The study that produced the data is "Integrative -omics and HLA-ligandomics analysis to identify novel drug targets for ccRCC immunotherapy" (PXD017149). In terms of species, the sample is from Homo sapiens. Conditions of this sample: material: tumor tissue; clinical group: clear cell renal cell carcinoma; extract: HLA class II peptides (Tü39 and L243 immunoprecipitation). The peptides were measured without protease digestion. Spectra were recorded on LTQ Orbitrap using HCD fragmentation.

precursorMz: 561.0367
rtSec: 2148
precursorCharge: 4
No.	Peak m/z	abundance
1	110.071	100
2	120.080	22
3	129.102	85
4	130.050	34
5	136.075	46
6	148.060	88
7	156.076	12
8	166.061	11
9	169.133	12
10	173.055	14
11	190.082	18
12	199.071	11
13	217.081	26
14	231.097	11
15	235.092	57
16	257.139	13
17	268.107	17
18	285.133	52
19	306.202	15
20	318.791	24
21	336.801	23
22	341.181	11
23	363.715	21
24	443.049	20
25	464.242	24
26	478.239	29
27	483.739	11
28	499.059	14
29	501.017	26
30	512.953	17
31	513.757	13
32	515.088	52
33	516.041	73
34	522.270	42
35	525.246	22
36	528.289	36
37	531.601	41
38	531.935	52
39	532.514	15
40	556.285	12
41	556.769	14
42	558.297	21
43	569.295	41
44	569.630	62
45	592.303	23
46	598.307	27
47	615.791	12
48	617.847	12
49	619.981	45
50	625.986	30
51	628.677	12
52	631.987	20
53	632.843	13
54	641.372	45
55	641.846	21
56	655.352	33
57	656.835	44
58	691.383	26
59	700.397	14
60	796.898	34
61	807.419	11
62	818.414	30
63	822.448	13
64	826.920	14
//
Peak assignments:
148.060  y1 +E
235.092  y2 +S
655.352  b7
818.414  b8 +Y
478.239  b9 2+ +H
513.757  b10 2+ +A
796.898  b15 2+
531.601  b15 3+
569.295  b16 3+ +L
598.307  b17 3+ +S
631.987  b18 3+ +T
130.050  y1-H2O
217.081  y2-H2O
110.071  imm H
136.075  imm Y
531.935  b15 3+ isotope
569.630  b16 3+ isotope
Shortlist:
* GGARLAEYHAKATEHLSTLSE	0.99
Error: -0.4 ppm
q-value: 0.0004
Neutral mass: 2240.118 Da
Stretches of unproven order: G1-E7, K11-H15